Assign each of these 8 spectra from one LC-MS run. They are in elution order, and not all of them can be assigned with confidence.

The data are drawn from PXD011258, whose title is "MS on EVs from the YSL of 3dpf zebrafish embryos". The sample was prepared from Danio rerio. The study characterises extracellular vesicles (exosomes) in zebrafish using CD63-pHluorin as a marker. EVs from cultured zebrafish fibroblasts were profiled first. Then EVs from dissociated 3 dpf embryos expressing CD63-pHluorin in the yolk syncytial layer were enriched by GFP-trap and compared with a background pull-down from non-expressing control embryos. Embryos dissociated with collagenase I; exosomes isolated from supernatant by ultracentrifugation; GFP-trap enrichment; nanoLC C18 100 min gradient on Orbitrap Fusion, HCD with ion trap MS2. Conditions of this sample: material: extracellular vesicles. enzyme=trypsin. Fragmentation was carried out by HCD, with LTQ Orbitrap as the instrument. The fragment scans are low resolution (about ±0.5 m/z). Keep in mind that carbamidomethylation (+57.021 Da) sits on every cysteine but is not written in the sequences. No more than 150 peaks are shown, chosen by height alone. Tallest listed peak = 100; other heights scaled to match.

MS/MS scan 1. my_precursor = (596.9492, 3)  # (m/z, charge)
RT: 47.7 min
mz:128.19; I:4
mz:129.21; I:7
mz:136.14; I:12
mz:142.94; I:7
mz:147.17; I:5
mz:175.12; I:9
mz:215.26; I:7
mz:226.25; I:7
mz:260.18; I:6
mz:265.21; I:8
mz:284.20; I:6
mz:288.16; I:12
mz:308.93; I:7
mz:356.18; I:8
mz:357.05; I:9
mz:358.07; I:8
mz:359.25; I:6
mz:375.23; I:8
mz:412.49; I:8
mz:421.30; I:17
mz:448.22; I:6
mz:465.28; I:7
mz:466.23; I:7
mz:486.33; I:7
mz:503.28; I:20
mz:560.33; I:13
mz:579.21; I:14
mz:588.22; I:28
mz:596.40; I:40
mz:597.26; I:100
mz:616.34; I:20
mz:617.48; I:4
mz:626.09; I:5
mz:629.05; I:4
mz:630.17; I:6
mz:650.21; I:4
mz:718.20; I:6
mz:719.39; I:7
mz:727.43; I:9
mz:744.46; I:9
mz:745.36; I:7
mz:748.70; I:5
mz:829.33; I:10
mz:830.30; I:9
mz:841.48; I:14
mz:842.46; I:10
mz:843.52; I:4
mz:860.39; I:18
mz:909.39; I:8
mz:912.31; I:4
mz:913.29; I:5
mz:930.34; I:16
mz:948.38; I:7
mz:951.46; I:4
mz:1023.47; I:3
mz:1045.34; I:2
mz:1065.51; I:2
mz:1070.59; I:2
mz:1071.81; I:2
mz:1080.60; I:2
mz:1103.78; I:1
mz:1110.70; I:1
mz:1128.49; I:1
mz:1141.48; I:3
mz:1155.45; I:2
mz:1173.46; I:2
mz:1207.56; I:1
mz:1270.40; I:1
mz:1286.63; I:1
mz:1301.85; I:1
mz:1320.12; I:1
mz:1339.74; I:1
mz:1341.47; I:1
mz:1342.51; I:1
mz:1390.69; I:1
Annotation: 175.12 y1 +R, 288.16 y2 +I, 375.23 y3 +S, 503.28 y4 +Q, 616.34 y5 +I, 308.93 y5^2, 744.46 y6 +Q, 841.48 y7 +P, 421.30 y7^2, 748.70 y13^2, 147.17 b2^2 +EY, 718.20 b6, 948.38 b8 +Q[+0.9840]T, 1045.34 b9 +P, 1173.46 b10 +Q, 1286.63 b11 +I, 486.33 y4-17, 727.43 y6-17, 829.33 b7-18, 930.34 b8-18, 1155.45 b10-18, 265.21 a2, 136.14 Imm-Y, 617.48 y5 M+1
Candidate sequences: {"EYGCHAQ[+0.9840]TPQIQSIR": "75%"}

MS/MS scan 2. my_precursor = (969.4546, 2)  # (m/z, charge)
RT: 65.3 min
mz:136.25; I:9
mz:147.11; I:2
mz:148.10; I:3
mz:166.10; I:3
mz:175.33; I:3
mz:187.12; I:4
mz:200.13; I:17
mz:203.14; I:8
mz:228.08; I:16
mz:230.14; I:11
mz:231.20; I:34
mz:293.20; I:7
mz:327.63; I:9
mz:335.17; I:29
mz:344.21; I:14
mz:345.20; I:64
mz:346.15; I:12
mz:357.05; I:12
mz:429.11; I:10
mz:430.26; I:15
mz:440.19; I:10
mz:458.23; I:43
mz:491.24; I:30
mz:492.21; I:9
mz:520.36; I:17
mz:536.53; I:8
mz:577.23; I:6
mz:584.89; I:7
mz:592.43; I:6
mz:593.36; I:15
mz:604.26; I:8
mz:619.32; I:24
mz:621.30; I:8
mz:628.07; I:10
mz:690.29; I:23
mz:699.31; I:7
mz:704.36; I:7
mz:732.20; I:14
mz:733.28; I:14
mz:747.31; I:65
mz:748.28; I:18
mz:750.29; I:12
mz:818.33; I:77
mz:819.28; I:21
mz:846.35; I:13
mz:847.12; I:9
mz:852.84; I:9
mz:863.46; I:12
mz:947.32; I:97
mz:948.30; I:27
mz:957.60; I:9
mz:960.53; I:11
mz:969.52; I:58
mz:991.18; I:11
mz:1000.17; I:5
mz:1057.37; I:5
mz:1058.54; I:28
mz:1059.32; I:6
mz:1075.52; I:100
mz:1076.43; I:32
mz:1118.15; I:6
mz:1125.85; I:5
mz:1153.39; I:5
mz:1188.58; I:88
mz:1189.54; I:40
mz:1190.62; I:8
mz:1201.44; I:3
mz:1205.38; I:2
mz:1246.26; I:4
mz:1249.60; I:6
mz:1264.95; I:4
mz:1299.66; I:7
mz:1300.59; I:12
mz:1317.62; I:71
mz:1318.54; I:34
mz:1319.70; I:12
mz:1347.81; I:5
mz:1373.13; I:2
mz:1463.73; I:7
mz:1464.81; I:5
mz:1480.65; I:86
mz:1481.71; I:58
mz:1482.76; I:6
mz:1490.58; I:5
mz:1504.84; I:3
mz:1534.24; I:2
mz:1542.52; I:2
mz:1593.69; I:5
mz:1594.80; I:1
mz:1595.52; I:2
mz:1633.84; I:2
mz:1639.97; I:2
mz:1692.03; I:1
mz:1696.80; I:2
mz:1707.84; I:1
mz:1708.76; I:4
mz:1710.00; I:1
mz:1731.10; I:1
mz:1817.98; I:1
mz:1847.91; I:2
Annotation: 335.17 y2 +CR, 491.24 y4 +GV, 619.32 y5 +Q, 690.29 y6 +A, 747.31 y7 +G, 818.33 y8 +A, 947.32 y9 +E, 1075.52 y10 +Q, 1188.58 y11 +L, 1317.62 y12 +E, 1480.65 y13 +Y, 1593.69 y14 +I, 1707.84 y15 +N, 231.20 b2 +TQ[+0.9840], 345.20 b3 +N, 458.23 b4 +I, 621.30 b5 +Y, 750.29 b6 +E, 863.46 b7 +L, 1504.84 b14, 1057.37 y10-18, 1058.54 y10-17, 1299.66 y12-18, 1300.59 y12-17, 1463.73 y13-17, 440.19 b4-18, 604.26 b5-17, 733.28 b6-17, 846.35 b7-17, 203.14 a2, 430.26 a4, 593.36 a5, 960.53 parent-18^2, 136.25 Imm-Y, 492.21 y4 M+1, 748.28 y7 M+1, 819.28 y8 M+1, 948.30 y9 M+1, 1076.43 y10 M+1, 1189.54 y11 M+1, 1318.54 y12 M+1, 1464.81 y13-17 M+1, 1481.71 y13 M+1, 1594.80 y14 M+1
Candidate sequences: {"TQ[+0.9840]NIYELQEAGAQGVCR": "65%", "TQN[+0.9840]IYELQEAGAQGVCR": "30%"}
The site of the modification is ambiguous.

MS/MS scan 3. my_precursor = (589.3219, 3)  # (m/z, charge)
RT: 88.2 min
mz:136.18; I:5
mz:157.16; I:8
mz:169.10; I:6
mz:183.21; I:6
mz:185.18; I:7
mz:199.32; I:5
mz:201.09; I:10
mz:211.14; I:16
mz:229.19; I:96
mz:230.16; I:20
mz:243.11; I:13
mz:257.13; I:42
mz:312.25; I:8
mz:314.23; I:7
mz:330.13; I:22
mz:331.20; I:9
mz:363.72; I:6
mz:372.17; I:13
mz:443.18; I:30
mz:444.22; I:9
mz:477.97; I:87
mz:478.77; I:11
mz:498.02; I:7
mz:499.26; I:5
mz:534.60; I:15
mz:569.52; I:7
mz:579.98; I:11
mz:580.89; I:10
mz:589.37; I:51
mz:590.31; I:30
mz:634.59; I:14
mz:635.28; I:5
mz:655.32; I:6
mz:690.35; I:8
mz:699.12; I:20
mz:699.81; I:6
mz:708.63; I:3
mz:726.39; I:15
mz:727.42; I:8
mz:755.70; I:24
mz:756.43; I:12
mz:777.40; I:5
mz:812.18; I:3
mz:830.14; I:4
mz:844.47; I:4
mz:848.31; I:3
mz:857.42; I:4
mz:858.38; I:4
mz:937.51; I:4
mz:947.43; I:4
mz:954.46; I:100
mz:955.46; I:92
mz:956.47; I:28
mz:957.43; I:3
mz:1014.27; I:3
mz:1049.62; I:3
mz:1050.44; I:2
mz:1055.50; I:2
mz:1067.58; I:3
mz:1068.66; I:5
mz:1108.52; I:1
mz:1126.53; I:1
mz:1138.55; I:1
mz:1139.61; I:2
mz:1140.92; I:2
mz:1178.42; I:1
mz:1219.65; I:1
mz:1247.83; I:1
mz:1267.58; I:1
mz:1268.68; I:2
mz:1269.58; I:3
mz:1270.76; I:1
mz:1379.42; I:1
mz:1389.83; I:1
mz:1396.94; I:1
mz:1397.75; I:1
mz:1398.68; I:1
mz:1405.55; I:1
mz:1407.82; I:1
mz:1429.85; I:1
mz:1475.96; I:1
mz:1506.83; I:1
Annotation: 201.09 y3^2 +KPR, 655.32 y6 +TGP, 726.39 y7 +A, 363.72 y7^2, 857.42 y8 +M, 954.46 y9 +P, 477.97 y9^2, 1067.58 y10 +I, 534.60 y10^2, 1138.55 y11 +A, 1267.58 y12 +E, 634.59 y12^2, 755.70 y14^2 +IE, 257.13 b2 +[+42.0106]-TI, 1269.58 b12, 635.28 b12^2, 157.16 y1-18, 937.51 y9-17, 1049.62 y10-18, 229.19 a2, 690.35 y13-17^2 or y13-18^2, 699.12 y13^2 or b6, 727.42 y7 M+1, 1050.44 y10-18 M+1, 1270.76 b12 M+1
Candidate sequences: {"[+42.0106]-TIIEEAIPMATGPKPR": "85%"}

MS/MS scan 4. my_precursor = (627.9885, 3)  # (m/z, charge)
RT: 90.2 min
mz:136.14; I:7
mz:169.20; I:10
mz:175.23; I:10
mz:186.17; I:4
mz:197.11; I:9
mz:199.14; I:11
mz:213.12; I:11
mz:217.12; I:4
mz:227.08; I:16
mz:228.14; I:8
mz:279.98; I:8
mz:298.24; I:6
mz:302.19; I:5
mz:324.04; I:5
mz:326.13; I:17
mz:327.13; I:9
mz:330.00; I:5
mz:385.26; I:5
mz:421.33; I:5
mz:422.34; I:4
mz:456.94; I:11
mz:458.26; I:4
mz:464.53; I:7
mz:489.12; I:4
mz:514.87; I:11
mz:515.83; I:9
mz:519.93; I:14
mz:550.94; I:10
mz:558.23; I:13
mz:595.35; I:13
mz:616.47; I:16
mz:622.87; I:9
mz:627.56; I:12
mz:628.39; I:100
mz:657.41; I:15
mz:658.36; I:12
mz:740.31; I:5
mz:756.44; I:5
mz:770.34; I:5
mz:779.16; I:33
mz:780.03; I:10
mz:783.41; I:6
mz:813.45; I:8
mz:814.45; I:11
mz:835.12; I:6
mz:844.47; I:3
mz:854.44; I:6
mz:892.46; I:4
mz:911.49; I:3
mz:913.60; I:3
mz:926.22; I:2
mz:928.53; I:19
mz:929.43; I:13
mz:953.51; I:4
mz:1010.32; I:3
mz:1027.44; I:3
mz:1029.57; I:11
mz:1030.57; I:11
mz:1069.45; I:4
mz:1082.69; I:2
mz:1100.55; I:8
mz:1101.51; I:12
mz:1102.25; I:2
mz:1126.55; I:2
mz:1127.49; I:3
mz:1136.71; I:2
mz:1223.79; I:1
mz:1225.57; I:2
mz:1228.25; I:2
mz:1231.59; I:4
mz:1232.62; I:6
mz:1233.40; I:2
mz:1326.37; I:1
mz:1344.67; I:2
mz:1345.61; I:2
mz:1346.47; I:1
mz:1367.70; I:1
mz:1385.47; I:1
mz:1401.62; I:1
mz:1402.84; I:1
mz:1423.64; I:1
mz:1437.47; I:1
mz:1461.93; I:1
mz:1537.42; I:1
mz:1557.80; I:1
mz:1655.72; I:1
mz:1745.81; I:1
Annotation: 175.23 y1 +R, 421.33 y3 +FV, 558.23 y4 +H, 279.98 y4^2, 657.41 y5 +V, 756.44 y6 +V, 813.45 y7 +G, 928.53 y8 +N[+0.9840], 1029.57 y9 +T, 1100.55 y10 +A, 550.94 y10^2, 1231.59 y11 +M, 616.47 y11^2, 1344.67 y12 +I, 779.16 y14^2 +PD, 519.93 y14^3, 595.35 y16^3 +PE, 197.11 b2 +VP, 326.13 b3 +E, 1069.45 b10, 1126.55 b11 +G, 1225.57 b12 +V, 854.44 b16^2, 911.49 y8-17, 1082.69 y10-18, 169.20 a2, 298.24 a3, 929.43 y8 M+1
Candidate sequences: {"VPEPDIMATN[+0.9840]GVVHFVR": "95%"}
Protein match: Periostin (postnb, A0A0R4IS83) | Residues: 609-625

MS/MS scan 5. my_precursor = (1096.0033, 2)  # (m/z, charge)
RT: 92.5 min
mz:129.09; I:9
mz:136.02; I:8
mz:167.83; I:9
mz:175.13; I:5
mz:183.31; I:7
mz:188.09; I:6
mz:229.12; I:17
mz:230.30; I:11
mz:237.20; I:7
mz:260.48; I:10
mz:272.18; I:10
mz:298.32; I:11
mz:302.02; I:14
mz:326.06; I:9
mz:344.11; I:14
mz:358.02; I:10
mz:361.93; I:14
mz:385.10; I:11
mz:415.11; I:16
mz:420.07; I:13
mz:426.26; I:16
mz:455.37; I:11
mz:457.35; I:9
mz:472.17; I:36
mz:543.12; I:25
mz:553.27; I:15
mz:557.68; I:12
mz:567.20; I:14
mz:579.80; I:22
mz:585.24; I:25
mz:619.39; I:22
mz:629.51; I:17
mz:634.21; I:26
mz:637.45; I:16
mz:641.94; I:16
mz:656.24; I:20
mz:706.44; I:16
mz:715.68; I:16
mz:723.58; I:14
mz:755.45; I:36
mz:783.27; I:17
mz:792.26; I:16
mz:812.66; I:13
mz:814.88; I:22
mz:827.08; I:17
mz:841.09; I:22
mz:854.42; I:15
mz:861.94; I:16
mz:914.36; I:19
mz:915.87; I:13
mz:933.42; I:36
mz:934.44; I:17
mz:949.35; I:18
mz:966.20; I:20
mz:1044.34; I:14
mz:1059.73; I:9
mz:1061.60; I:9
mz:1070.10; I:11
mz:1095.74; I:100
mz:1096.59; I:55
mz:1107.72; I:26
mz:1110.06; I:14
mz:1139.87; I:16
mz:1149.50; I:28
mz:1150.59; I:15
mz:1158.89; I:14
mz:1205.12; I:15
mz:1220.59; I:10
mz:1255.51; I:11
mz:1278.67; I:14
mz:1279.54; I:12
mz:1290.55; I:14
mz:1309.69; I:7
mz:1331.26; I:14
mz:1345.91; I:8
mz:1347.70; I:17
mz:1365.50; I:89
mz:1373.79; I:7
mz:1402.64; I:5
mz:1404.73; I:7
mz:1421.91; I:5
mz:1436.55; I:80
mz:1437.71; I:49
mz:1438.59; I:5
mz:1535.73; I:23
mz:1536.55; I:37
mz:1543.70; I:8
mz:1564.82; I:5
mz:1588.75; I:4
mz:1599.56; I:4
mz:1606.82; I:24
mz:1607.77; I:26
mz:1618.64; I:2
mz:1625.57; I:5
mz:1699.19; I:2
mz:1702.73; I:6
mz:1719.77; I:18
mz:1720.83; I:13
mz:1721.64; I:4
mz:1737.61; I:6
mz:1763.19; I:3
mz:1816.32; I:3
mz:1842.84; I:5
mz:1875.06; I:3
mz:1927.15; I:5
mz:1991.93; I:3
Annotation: 175.13 y1 +R, 619.39 y5, 706.44 y6 +S, 933.42 y8 +NL, 1149.50 y10 +SE, 1278.67 y11 +E, 1365.50 y12 +S, 1436.55 y13 +A, 1535.73 y14 +V, 1606.82 y15 +A, 1719.77 y16 +L, 344.11 b3 +N[+0.9840]DL, 472.17 b4 +Q, 585.24 b5 +L, 656.24 b6 +A, 755.45 b7 +V, 415.11 y3-18, 1588.75 y15-18, 1702.73 y16-17, 326.06 b3-18, 567.20 b5-18, 934.44 y8 M+1, 1150.59 y10 M+1, 1279.54 y11 M+1, 1437.71 y13 M+1, 1607.77 y15 M+1, 1720.83 y16 M+1
Candidate sequences: {"N[+0.9840]DLQLAVASESENLSDAEER": "85%", "NDLQ[+0.9840]LAVASESENLSDAEER": "5%"}
The site of the modification is ambiguous.

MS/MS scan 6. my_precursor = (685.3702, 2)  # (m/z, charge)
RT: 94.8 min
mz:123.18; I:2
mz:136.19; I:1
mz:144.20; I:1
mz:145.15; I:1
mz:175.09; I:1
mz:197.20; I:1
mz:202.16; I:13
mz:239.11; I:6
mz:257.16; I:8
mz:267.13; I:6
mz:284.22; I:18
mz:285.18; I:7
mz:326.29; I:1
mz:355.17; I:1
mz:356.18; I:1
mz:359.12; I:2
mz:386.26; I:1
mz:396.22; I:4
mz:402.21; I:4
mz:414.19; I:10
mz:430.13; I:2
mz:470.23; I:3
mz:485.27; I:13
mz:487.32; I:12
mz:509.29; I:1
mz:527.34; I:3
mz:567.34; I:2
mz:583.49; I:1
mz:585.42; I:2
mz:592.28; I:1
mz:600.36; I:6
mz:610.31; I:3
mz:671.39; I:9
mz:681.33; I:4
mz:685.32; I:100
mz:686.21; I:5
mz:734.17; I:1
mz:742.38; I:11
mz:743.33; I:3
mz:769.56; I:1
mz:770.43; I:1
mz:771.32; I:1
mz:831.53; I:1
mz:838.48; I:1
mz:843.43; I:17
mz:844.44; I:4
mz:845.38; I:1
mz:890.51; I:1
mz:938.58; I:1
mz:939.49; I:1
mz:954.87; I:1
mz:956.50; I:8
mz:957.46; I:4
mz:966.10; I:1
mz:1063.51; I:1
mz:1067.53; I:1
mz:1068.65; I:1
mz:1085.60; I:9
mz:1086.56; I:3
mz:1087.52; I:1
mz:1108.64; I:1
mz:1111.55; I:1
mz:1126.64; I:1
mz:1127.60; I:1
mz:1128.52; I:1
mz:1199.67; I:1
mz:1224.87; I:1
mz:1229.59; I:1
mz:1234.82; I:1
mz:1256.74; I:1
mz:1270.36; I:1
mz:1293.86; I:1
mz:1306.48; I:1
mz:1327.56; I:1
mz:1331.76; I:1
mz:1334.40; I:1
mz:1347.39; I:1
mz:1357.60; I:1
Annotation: 175.09 y1 +R, 487.32 y4 +PSQ, 600.36 y5 +L, 671.39 y6 +A, 742.38 y7 +A, 843.43 y8 +T, 956.50 y9 +L, 1085.60 y10 +E, 414.19 b3 +[+42.0106]-EIE, 527.34 b4 +L, 770.43 b7 +TAA, 1067.53 b10 +LPS, 470.23 y4-17, 938.58 y9-18, 267.13 b2-18, 396.22 b3-18, 509.29 b4-18, 610.31 b5-18, 681.33 b6-18, 144.20 a1, 257.16 a2, 386.26 a3, 743.33 y7 M+1, 771.32 b7 M+1, 844.44 y8 M+1, 957.46 y9 M+1, 1086.56 y10 M+1
Candidate sequences: {"[+42.0106]-EIELTAALPSQR": "75%"}

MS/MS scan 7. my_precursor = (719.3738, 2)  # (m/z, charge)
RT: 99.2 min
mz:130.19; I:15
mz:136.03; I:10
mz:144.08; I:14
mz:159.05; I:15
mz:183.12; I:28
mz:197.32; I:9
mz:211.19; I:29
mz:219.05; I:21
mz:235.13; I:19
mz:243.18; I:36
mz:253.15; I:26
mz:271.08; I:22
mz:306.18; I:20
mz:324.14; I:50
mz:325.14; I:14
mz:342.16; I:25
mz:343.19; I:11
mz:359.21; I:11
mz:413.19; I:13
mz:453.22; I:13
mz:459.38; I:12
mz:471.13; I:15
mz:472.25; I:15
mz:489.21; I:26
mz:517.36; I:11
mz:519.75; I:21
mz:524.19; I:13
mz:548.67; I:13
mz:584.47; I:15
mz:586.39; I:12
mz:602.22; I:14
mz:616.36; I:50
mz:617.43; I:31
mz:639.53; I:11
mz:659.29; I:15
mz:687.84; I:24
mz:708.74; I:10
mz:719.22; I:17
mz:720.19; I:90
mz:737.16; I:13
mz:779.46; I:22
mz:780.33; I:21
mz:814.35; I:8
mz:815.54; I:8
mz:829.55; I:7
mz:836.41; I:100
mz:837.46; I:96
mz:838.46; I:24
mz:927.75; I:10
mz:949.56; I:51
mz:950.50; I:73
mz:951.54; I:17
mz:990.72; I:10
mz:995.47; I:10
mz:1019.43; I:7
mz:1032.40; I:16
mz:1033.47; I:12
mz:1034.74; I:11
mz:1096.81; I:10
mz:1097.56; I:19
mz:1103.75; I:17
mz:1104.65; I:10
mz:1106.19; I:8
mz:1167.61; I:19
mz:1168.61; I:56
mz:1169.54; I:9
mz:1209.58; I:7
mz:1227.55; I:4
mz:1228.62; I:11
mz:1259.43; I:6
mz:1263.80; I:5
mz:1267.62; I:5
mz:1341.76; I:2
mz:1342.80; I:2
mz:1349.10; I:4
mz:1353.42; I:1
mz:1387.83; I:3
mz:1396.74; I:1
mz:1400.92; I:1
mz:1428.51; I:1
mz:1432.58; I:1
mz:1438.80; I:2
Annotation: no assignments
Candidate sequences: none found

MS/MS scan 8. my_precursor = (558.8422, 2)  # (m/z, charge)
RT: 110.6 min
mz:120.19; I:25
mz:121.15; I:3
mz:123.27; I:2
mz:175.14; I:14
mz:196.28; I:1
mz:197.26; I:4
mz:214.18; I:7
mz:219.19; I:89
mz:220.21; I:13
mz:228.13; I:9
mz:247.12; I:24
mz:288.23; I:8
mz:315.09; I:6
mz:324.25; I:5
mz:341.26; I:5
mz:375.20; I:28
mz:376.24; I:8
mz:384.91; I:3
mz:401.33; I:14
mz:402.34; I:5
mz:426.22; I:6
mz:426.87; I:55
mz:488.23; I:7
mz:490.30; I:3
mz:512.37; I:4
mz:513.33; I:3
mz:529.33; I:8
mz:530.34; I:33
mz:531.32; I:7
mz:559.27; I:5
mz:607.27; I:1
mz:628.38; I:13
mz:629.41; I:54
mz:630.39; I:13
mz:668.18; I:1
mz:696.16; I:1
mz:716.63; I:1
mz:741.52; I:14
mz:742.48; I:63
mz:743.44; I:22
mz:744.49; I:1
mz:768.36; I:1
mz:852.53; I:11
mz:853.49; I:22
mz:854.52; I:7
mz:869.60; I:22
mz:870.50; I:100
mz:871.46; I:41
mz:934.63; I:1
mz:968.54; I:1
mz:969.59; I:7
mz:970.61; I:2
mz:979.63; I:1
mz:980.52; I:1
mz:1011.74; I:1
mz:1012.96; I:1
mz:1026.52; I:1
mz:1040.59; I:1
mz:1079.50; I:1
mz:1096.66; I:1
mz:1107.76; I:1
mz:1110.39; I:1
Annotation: 175.14 y1 +R, 288.23 y2 +L, 401.33 y3 +L, 530.34 y4 +Q[+0.9840], 629.41 y5 +V, 315.09 y5^2, 742.48 y6 +L, 870.50 y7 +Q, 969.59 y8 +V, 247.12 b2 +FV, 375.20 b3 +Q, 488.23 b4 +L, 512.37 y4-18, 852.53 y7-18, 853.49 y7-17, 219.19 a2, 376.24 b3 M+1, 402.34 y3 M+1, 531.32 y4 M+1, 630.39 y5 M+1, 743.44 y6 M+1, 854.52 y7-17 M+1, 871.46 y7 M+1, 970.61 y8 M+1
Candidate sequences: {"FVQLVQ[+0.9840]LLR": "95%"}